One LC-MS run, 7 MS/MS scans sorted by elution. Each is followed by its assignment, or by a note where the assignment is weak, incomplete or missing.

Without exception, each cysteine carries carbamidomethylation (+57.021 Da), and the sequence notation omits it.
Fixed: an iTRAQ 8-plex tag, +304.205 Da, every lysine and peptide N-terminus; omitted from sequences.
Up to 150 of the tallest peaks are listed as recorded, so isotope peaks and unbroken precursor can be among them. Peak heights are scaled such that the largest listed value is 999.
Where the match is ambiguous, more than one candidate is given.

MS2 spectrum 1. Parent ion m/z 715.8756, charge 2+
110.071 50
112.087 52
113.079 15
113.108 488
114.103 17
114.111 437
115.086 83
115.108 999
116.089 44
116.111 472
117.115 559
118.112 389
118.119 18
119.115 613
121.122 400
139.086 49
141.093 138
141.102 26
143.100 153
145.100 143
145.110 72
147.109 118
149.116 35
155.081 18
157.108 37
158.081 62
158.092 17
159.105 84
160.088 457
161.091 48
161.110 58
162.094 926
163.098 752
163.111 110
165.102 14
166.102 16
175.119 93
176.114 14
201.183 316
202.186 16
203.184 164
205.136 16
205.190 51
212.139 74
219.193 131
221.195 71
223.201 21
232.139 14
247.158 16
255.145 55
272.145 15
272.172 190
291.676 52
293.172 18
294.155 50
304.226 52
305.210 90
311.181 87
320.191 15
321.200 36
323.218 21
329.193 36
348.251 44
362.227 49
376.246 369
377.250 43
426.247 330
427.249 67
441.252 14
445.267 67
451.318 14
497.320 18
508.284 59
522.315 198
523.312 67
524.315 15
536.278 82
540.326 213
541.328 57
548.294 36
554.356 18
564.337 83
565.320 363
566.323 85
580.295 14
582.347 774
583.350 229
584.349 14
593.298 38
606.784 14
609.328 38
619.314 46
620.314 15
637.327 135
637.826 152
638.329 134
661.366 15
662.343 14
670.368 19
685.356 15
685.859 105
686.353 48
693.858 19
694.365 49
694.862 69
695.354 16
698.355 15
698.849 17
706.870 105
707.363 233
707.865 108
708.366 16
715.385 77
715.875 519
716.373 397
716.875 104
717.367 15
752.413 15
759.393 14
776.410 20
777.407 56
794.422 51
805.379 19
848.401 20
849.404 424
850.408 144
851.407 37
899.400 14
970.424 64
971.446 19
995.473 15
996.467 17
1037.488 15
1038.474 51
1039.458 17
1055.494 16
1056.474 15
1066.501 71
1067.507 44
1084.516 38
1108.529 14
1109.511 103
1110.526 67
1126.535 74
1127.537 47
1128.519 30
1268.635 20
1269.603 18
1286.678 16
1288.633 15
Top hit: ACTPDGPRPR, probability 99%
Monoisotopic mass: 1429.7403 Da
Assignments:
  175.119 y(1)
  272.172 y(2)
  582.347 y(5)
  291.676 y(5)(2+)
  794.422 y(7)
  1055.494 y(9)
  376.246 b(1)
  536.278 b(2)
  637.327 b(3)
  849.404 b(5)
  580.295 b(8)(2+)
  157.108 y(1)-H2O
  158.092 y(1)-NH3
  255.145 y(2)-NH3
  565.320 y(5)-NH3
  776.410 y(7)-H2O
  777.407 y(7)-NH3
  1037.488 y(9)-H2O
  1038.474 y(9)-NH3
  619.314 b(3)-H2O
  348.251 a(1)
  508.284 a(2)
  609.328 a(3)
  706.870 parent-H2O(2+)
  707.363 parent-NH3(2+)
  715.875 parent(2+)
  311.181 internal GPR
  620.314 internal PDGPRP
  112.087 imm R-NH3
  305.210 intact tag
  113.108 tag reporter
  114.103 tag reporter
  114.111 tag reporter
  115.108 tag reporter
  116.111 tag reporter
  117.115 tag reporter
  118.112 tag reporter
  118.119 tag reporter
  119.115 tag reporter
  121.122 tag reporter
  377.250 b(1)+i
  566.323 y(5)-NH3+i
  583.350 y(5)+i
  584.349 y(5)+2i
  707.865 parent-NH3(2+)+i
  708.366 parent-NH3(2+)+2i
  716.373 parent(2+)+i
  716.875 parent(2+)+2i
  850.408 b(5)+i
  851.407 b(5)+2i

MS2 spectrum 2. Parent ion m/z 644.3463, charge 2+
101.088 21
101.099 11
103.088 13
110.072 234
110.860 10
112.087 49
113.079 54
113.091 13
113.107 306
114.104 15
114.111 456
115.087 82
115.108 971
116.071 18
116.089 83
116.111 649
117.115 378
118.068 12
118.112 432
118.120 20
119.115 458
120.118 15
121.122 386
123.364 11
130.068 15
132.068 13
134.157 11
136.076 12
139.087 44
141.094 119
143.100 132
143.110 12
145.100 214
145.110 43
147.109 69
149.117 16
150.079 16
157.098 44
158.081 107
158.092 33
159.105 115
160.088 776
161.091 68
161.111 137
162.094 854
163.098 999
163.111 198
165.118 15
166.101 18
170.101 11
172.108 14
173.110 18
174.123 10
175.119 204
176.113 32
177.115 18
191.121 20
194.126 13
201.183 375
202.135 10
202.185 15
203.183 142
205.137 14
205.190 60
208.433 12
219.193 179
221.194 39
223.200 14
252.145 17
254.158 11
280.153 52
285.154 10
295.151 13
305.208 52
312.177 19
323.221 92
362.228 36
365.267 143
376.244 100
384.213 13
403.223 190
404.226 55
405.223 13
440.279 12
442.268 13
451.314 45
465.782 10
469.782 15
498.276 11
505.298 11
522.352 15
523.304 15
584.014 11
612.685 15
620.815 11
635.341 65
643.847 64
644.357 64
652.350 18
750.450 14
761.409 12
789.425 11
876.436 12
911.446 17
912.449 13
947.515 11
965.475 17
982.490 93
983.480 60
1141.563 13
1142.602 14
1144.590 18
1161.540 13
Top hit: AFEHSVHR selected as M+1, probability 75%
Assignments:
  175.119 y(1)
  312.177 y(2)
  498.276 y(4)
  635.341 y(5)
  911.446 y(7)
  376.244 b(1)
  652.350 b(3)
  789.425 b(4)
  876.436 b(5)
  158.092 y(1)-NH3
  295.151 y(2)-NH3
  505.298 b(2)-H2O
  643.847 parent(2+)
  110.072 imm H
  112.087 imm R-NH3
  113.107 tag reporter
  114.104 tag reporter
  114.111 tag reporter
  115.108 tag reporter
  116.111 tag reporter
  117.115 tag reporter
  118.112 tag reporter
  118.120 tag reporter
  119.115 tag reporter
  120.118 tag reporter
  121.122 tag reporter
  113.091 imm R-NH3+i
  912.449 y(7)+i

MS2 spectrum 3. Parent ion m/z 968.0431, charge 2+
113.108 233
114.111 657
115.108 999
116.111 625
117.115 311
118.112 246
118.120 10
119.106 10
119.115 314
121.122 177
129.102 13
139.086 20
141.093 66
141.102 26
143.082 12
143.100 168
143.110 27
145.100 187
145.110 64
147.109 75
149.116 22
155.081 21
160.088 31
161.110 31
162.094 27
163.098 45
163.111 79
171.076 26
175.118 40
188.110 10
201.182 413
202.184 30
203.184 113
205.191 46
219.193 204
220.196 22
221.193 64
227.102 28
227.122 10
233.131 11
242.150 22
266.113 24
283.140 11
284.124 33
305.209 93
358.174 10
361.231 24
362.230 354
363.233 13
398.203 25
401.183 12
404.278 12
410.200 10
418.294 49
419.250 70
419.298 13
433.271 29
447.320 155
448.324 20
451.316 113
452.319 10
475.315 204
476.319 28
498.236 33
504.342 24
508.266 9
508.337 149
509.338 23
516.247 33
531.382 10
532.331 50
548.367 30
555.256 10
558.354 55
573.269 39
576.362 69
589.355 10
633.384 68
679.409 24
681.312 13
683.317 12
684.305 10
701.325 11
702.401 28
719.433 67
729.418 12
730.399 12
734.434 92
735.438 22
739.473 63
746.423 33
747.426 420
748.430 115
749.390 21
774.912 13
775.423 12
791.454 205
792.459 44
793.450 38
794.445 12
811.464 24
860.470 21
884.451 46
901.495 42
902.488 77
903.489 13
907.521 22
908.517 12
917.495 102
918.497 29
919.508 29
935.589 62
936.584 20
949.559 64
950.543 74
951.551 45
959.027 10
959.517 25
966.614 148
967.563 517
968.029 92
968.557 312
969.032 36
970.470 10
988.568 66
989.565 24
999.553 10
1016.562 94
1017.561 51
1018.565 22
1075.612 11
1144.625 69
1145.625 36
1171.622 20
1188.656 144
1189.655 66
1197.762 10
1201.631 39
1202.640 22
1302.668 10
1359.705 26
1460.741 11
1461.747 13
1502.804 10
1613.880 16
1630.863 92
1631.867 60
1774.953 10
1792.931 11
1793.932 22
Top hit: GLTGNP(+15.99)GVQGPEGK, probability 90%
Monoisotopic mass: 1934.0683 Da
Assignments:
  451.316 y(1)
  508.337 y(2)
  734.434 y(4)
  791.454 y(5)
  919.508 y(6)
  1075.612 y(8)
  1188.656 y(9)
  1359.705 y(11)
  1460.741 y(12)
  362.230 b(1)
  475.315 b(2)
  576.362 b(3)
  633.384 b(4)
  747.426 b(5)
  860.470 b(6)
  917.495 b(7)
  1016.562 b(8)
  1144.625 b(9)
  1201.631 b(10)
  901.495 y(6)-H2O
  902.488 y(6)-NH3
  1171.622 y(9)-NH3
  558.354 b(3)-H2O
  729.418 b(5)-H2O
  730.399 b(5)-NH3
  447.320 a(2)
  548.367 a(3)
  719.433 a(5)
  988.568 a(8)
  959.027 parent-H2O(2+)
  959.517 parent-NH3(2+)
  143.082 internal P(+15.99)G-CO
  155.081 internal GP
  171.076 internal P(+15.99)G
  227.102 internal PE
  266.113 internal GPE-H2O
  283.140 internal QGP
  284.124 internal GPE
  398.203 internal P(+15.99)GVQ
  305.209 intact tag
  113.108 tag reporter
  114.111 tag reporter
  115.108 tag reporter
  116.111 tag reporter
  117.115 tag reporter
  118.112 tag reporter
  118.120 tag reporter
  119.106 tag reporter
  119.115 tag reporter
  121.122 tag reporter
  363.233 b(1)+i
  448.324 a(2)+i
  452.319 y(1)+i
  476.319 b(2)+i
  509.338 y(2)+i
  735.438 y(4)+i
  748.430 b(5)+i
  792.459 y(5)+i
  903.489 y(6)-NH3+i
  918.497 b(7)+i
  989.565 a(8)+i
  1017.561 b(8)+i
  1018.565 b(8)+2i
  1145.625 b(9)+i
  1189.655 y(9)+i
  1202.640 b(10)+i
  1461.747 y(12)+i

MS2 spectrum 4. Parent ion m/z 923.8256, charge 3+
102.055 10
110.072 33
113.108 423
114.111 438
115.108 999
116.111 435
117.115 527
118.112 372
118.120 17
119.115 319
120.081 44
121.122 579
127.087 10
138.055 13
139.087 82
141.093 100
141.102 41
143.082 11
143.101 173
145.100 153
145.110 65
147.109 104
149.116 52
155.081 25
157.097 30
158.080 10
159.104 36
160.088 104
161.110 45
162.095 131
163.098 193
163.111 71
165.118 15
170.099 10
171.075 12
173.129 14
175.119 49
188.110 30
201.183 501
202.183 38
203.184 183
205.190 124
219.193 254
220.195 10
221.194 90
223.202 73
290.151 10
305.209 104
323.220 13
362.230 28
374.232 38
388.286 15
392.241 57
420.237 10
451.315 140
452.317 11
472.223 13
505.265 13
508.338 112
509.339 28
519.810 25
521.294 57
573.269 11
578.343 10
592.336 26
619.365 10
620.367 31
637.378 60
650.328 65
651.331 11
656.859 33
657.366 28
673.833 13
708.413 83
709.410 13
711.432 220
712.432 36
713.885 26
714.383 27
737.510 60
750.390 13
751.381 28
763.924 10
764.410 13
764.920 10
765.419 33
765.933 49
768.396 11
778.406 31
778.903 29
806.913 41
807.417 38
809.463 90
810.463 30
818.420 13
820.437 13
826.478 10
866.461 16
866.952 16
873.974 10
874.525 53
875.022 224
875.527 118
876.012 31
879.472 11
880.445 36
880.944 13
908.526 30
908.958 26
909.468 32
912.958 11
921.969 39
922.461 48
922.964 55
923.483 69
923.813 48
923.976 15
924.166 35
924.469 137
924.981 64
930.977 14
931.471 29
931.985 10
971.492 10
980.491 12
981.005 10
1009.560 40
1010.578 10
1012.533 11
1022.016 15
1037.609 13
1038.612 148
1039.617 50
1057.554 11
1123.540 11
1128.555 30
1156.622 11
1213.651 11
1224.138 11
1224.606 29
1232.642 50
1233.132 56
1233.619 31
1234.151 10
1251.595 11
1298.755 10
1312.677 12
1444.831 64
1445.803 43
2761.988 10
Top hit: SEETKENEGFTVTAEGK selected as M+1, probability 99%
Monoisotopic mass: 2767.4644 Da
Assignments:
  451.315 y(1)
  508.338 y(2)
  637.378 y(3)
  708.413 y(4)
  809.463 y(5)
  908.526 y(6)
  1156.622 y(8)
  1213.651 y(9)
  1009.560 y(13)(2+)
  392.241 b(1)
  521.294 b(2)
  650.328 b(3)
  751.381 b(4)
  592.336 b(5)(2+)
  656.859 b(6)(2+)
  713.885 b(7)(2+)
  778.406 b(8)(2+)
  806.913 b(9)(2+)
  880.445 b(10)(2+)
  930.977 b(11)(2+)
  980.491 b(12)(2+)
  619.365 y(3)-H2O
  620.367 y(3)-NH3
  921.969 b(11)-H2O(2+)
  971.492 b(12)-H2O(2+)
  1022.016 b(13)-H2O(2+)
  1057.554 b(14)-H2O(2+)
  102.055 imm E
  305.209 intact tag
  113.108 tag reporter
  114.111 tag reporter
  115.108 tag reporter
  116.111 tag reporter
  117.115 tag reporter
  118.112 tag reporter
  118.120 tag reporter
  119.115 tag reporter
  121.122 tag reporter
  452.317 y(1)+i
  509.339 y(2)+i
  651.331 b(3)+i
  657.366 b(6)(2+)+i
  709.410 y(4)+i
  714.383 b(7)(2+)+i
  778.903 b(8)(2+)+i
  807.417 b(9)(2+)+i
  810.463 y(5)+i
  880.944 b(10)(2+)+i
  931.471 b(11)(2+)+i

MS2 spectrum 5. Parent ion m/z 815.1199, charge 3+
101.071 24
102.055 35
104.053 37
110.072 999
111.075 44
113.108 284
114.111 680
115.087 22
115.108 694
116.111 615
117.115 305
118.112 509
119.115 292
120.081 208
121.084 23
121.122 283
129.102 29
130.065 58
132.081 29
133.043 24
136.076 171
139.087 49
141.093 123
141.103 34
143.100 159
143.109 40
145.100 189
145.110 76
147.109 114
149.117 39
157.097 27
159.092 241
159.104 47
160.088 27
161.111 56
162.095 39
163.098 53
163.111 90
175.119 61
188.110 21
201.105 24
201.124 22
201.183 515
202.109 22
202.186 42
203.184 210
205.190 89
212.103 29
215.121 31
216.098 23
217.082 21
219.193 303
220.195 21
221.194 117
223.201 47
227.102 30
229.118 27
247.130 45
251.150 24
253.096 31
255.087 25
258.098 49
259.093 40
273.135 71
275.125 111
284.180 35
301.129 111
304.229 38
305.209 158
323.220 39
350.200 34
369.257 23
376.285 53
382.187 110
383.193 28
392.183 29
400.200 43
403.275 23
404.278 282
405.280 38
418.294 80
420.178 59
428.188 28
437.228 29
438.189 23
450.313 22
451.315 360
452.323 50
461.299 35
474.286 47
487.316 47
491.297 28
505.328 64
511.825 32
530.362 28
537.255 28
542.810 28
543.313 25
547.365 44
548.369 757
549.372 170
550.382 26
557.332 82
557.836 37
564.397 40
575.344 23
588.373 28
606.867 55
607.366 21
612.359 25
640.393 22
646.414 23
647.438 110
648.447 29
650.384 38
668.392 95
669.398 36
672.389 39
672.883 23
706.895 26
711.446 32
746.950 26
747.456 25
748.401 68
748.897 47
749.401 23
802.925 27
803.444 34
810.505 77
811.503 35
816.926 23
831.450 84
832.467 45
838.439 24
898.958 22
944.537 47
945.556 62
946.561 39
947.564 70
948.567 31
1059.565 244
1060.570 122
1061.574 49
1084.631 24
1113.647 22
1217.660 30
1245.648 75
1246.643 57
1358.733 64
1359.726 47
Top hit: VTYYLDWIHHYVPK selected as M+1, probability 99%
Monoisotopic mass: 2441.3357 Da
Assignments:
  451.315 y(1)
  548.369 y(2)
  647.438 y(3)
  810.505 y(4)
  947.564 y(5)
  474.286 y(5)(2+)
  1084.631 y(6)
  542.810 y(6)(2+)
  404.278 b(1)
  505.328 b(2)
  668.392 b(3)
  831.450 b(4)
  944.537 b(5)
  1059.565 b(6)
  1245.648 b(7)
  1358.733 b(8)
  748.401 b(9)(2+)
  816.926 b(10)(2+)
  530.362 y(2)-H2O
  487.316 b(2)-H2O
  650.384 b(3)-H2O
  376.285 a(1)
  640.393 a(3)
  201.124 internal LD-CO
  229.118 internal LD
  247.130 internal HH-CO
  251.150 internal IH
  273.135 internal HY-CO
  275.125 internal HH
  301.129 internal HY
  392.183 internal YLD
  400.200 internal HYV
  437.228 internal WIH
  438.189 internal HHY
  537.255 internal HHYV
  110.072 imm H
  136.076 imm Y
  159.092 imm W
  113.108 tag reporter
  114.111 tag reporter
  115.108 tag reporter
  116.111 tag reporter
  117.115 tag reporter
  118.112 tag reporter
  119.115 tag reporter
  121.122 tag reporter
  111.075 imm H+i
  405.280 b(1)+i
  452.323 y(1)+i
  543.313 y(6)(2+)+i
  549.372 y(2)+i
  648.447 y(3)+i
  669.398 b(3)+i
  748.897 b(9)(2+)+i
  749.401 b(9)(2+)+2i
  811.503 y(4)+i
  948.567 y(5)+i
  1060.570 b(6)+i
  1061.574 b(6)+2i
  1246.643 b(7)+i
  1359.726 b(8)+i

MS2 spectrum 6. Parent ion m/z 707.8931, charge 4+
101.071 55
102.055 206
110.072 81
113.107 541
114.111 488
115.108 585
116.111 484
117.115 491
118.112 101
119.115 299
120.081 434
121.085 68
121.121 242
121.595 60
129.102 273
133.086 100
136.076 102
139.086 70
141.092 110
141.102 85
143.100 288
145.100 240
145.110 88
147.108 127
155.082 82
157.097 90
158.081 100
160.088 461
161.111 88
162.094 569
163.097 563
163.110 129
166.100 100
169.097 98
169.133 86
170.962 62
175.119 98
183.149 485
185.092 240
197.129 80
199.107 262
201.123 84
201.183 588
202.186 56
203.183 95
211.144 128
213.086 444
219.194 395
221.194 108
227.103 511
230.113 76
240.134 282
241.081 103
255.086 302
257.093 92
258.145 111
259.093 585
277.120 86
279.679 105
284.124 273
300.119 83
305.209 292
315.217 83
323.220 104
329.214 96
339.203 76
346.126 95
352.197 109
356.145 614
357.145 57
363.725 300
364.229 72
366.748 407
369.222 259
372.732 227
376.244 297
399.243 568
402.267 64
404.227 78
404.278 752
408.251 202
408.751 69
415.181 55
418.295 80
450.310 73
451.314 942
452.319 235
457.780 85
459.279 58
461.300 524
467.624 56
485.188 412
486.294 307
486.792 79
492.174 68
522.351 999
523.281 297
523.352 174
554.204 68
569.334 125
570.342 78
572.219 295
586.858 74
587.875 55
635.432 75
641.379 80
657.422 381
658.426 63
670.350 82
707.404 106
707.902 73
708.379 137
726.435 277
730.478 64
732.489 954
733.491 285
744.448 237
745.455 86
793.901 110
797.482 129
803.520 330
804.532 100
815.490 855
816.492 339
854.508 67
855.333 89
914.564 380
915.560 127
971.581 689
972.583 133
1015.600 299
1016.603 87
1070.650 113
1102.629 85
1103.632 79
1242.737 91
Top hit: VGPVSAVGVTAPEEESPDAPLAK, probability 99%
Monoisotopic mass: 2827.5429 Da
Assignments:
  451.314 y(1)
  522.351 y(2)
  635.432 y(3)
  732.489 y(4)
  366.748 y(4)(2+)
  803.520 y(5)
  402.267 y(5)(2+)
  1015.600 y(7)
  1102.629 y(8)
  793.901 y(12)(2+)
  404.278 b(1)
  461.300 b(2)
  657.422 b(4)
  744.448 b(5)
  815.490 b(6)
  914.564 b(7)
  971.581 b(8)
  1070.650 b(9)
  1242.737 b(11)
  726.435 b(5)-H2O
  797.482 b(6)-H2O
  240.134 internal VSA-H2O
  258.145 internal VSA
  284.124 internal PDA
  300.119 internal SPD
  356.145 internal PEE
  485.188 internal PEEE
  572.219 internal PEEES
  102.055 imm E
  305.209 intact tag
  113.107 tag reporter
  114.111 tag reporter
  115.108 tag reporter
  116.111 tag reporter
  117.115 tag reporter
  118.112 tag reporter
  119.115 tag reporter
  121.121 tag reporter
  357.145 internal PEE+i
  452.319 y(1)+i
  523.352 y(2)+i
  658.426 b(4)+i
  733.491 y(4)+i
  745.455 b(5)+i
  816.492 b(6)+i
  915.560 b(7)+i
  972.583 b(8)+i
  1016.603 y(7)+i
  1103.632 y(8)+i

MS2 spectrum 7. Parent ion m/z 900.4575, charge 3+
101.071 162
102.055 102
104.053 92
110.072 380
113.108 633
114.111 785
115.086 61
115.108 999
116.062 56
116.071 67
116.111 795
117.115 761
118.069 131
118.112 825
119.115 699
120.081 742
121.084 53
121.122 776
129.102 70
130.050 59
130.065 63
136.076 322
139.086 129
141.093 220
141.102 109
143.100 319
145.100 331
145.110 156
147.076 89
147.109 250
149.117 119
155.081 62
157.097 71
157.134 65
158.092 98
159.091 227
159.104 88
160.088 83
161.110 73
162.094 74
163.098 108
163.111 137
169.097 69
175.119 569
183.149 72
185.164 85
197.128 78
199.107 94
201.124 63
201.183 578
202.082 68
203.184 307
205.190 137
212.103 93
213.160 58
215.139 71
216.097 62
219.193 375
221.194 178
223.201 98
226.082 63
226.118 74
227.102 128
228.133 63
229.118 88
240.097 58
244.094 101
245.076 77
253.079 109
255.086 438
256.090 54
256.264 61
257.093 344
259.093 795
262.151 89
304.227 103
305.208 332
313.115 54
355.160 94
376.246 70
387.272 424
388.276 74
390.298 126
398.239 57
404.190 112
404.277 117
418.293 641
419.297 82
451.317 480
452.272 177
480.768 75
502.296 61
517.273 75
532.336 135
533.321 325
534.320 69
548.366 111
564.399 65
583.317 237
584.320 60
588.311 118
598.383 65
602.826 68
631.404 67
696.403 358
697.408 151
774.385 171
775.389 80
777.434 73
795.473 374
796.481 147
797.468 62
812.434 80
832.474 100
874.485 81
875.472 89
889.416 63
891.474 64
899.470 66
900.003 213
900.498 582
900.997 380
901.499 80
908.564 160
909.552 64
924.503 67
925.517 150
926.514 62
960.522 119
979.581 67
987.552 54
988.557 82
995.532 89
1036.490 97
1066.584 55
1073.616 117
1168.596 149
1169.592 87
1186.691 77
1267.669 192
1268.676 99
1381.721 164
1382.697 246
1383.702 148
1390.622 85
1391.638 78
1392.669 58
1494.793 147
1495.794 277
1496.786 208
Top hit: FMLVLASNQPEQFDWAINDR selected as M+1, probability 95%
Monoisotopic mass: 2697.3528 Da
Assignments:
  175.119 y(1)
  404.190 y(3)
  517.273 y(4)
  588.311 y(5)
  774.385 y(6)
  889.416 y(7)
  1036.490 y(8)
  1390.622 y(11)
  452.272 b(1)
  583.317 b(2)
  696.403 b(3)
  795.473 b(4)
  908.564 b(5)
  979.581 b(6)
  158.092 y(1)-NH3
  101.071 imm Q
  102.055 imm E
  104.053 imm M
  159.091 imm W
  113.108 tag reporter
  114.111 tag reporter
  115.108 tag reporter
  116.111 tag reporter
  117.115 tag reporter
  118.112 tag reporter
  119.115 tag reporter
  121.122 tag reporter
  584.320 b(2)+i
  697.408 b(3)+i
  775.389 y(6)+i
  796.481 b(4)+i

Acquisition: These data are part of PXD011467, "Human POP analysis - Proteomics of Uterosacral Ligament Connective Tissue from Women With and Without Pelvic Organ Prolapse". Sample from Homo sapiens. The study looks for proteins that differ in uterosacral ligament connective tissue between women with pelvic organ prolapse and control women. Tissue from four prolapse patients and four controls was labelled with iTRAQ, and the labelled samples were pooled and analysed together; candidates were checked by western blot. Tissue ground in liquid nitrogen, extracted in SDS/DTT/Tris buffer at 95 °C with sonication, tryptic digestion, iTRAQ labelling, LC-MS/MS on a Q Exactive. Sample details: material: uterosacral ligament connective tissue. For digestion, trypsin was used. Instrument | Q Exactive.